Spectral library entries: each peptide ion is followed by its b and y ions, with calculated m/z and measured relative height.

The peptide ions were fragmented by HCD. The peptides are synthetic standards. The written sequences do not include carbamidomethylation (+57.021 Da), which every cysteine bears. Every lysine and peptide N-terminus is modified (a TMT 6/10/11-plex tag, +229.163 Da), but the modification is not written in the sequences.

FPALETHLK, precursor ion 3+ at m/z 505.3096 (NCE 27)
mass=313.713;height=72 <y3++>, mass=364.237;height=80 <y4++>, mass=376.276;height=80 <y1>, mass=377.239;height=10 <b1>,
mass=428.758;height=8 <y5++>, mass=485.300;height=5 <y6++>, mass=489.360;height=100 <y2>, mass=513.284;height=69 <b7++>,
mass=545.328;height=17 <b3>, mass=569.345;height=14 <y8++>, mass=569.827;height=29 <b8++>, mass=626.419;height=18 <y3>,
mass=658.413;height=15 <b4>, mass=727.466;height=7 <y4>, mass=787.455;height=36 <b5>, mass=856.509;height=2 <y5>,
mass=888.503;height=30 <b6>

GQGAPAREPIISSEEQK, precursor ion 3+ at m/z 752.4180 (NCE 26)
mass=287.192;height=10 <b1>, mass=317.192;height=1 <y3++>, mass=376.276;height=28 <y1>, mass=415.250;height=14 <b2>,
mass=434.254;height=30 <b7++>, mass=468.745;height=4 <y6++>, mass=472.272;height=4 <b3>, mass=498.775;height=71 <b8++>,
mass=504.334;height=37 <y2>, mass=525.287;height=6 <y7++>, mass=543.309;height=32 <b4>, mass=547.301;height=1 <b9++>,
mass=603.843;height=15 <b10++>, mass=630.356;height=8 <y9++>, mass=633.377;height=29 <y3>, mass=660.385;height=36 <b11++>,
mass=703.901;height=17 <b12++>, mass=711.399;height=5 <b6>, mass=747.417;height=47 <b13++>, mass=762.419;height=11 <y4>,
mass=772.928;height=2 <y11++>, mass=811.939;height=33 <b14++>, mass=849.452;height=15 <y5>, mass=856.973;height=22 <y13++>,
mass=876.460;height=37 <b15++>, mass=892.491;height=4 <y14++>, mass=921.002;height=15 <y15++>, mass=936.484;height=31 <y6>,
mass=940.489;height=14 <b16++>, mass=985.031;height=6 <y16++>, mass=996.542;height=2 <b8>, mass=1049.568;height=100 <y7>,
mass=1259.704;height=23 <y9>, mass=1388.747;height=5 <y10>

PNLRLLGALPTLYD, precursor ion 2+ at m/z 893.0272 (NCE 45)
mass=297.108;height=70 <y2>, mass=441.266;height=58 <b2>, mass=497.324;height=65 <b7++>, mass=532.843;height=100 <b8++>,
mass=554.350;height=49 <b3>, mass=589.385;height=48 <b9++>, mass=637.911;height=16 <b10++>, mass=688.435;height=9 <b11++>,
mass=710.451;height=26 <b4>, mass=823.535;height=12 <b5>, mass=993.641;height=45 <b7>, mass=1064.678;height=60 <b8>,
mass=1177.762;height=22 <b9>

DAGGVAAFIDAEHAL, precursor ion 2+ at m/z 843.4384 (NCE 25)
mass=340.198;height=29 <y3>, mass=345.197;height=4 <b1>, mass=416.234;height=2 <b2>, mass=469.241;height=5 <y4>,
mass=473.256;height=1 <b3>, mass=530.277;height=1 <b4>, mass=540.278;height=10 <y5>, mass=629.346;height=5 <b5>,
mass=655.305;height=6 <y6>, mass=700.383;height=7 <b6>, mass=742.373;height=86 <b13++>, mass=768.389;height=3 <y7>,
mass=771.420;height=13 <b7>, mass=777.891;height=100 <b14++>, mass=915.457;height=3 <y8>, mass=918.488;height=10 <b8>,
mass=986.494;height=2 <y9>, mass=1031.572;height=8 <b9>, mass=1057.531;height=2 <y10>, mass=1146.599;height=12 <b10>,
mass=1217.636;height=7 <b11>, mass=1341.680;height=1 <y14>, mass=1346.679;height=26 <b12>